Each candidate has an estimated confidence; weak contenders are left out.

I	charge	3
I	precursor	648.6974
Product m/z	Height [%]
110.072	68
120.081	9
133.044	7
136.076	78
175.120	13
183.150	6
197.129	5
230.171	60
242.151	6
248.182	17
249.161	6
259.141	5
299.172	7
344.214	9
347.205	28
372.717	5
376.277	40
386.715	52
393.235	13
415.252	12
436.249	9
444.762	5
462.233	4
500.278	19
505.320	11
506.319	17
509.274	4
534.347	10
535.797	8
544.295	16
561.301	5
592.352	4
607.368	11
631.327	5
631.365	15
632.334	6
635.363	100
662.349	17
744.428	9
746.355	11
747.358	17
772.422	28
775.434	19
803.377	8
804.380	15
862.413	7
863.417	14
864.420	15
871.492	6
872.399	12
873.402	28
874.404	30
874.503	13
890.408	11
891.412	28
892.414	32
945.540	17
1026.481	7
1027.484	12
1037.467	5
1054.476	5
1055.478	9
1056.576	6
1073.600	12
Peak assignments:
y1 +R	175.120
y3 +AT	347.205
y4 +N(deam)	462.233
y5 +V	561.301
y6 +T	662.349
y7 +I	775.434
y8 +V	874.503
y9 +A	945.540
y10 +Q	1073.600
b1 +(tmt)-Y	393.235
b2 +L	506.319
b3 +E	635.363
b4 +H	772.422
b4^2+	386.715
b5 +V	871.492
b5^2+	436.249
b6^2+ +Q	500.278
b7^2+ +A	535.797
y2-NH3	259.141
y10-NH3	1056.576
a3	607.368
a4	744.428
int. VQA	299.172
H immonium	110.072
Y immonium	136.076
intact tag	230.171
Leading candidate: (tmt)-YLEHVQAVITVN(deam)ATR - 99%
Precursor error: +1.3 ppm
Intensity explained: 57%
Protein match: Neuroendocrine convertase 2 (Pcsk2, P21661)
Taxon: Mus musculus
Neutral mass: 1943.070 Da
Residues whose order the peaks leave open: A13-T14

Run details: The analysed material came from Mus musculus. Experimental condition: strain: C57BL/6J; material: pancreatic islets.